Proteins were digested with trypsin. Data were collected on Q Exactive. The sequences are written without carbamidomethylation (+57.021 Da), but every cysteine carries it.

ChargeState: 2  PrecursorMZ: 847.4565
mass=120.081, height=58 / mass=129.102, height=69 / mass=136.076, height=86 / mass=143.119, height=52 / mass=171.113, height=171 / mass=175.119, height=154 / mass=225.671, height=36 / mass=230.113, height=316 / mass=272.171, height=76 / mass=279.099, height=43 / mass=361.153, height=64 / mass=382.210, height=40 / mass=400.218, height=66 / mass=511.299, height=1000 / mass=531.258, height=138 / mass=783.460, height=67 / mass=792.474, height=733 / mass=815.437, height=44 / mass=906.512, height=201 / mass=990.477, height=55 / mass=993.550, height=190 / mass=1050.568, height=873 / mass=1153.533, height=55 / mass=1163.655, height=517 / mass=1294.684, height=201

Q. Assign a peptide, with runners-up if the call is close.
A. AVTQMLGSNPALPAAPR
Estimated confidence: 0.99

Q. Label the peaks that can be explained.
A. 175.12: y1 +R; 272.17: y2 +P; 511.30: y5 +PAA; 792.47: y8 +PAL; 906.51: y9 +N; 993.55: y10 +S; 1050.57: y11 +G; 1163.66: y12 +L; 1294.68: y13 +M; 171.11: b2 +AV; 400.22: b4 +TQ; 531.26: b5 +M; 382.21: b4-H2O; 143.12: a2; 230.11: TQ internal; 361.15: TQM internal

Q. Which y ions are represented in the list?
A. y1, y2, y5, y8, y9, y10, y11, y12 and y13.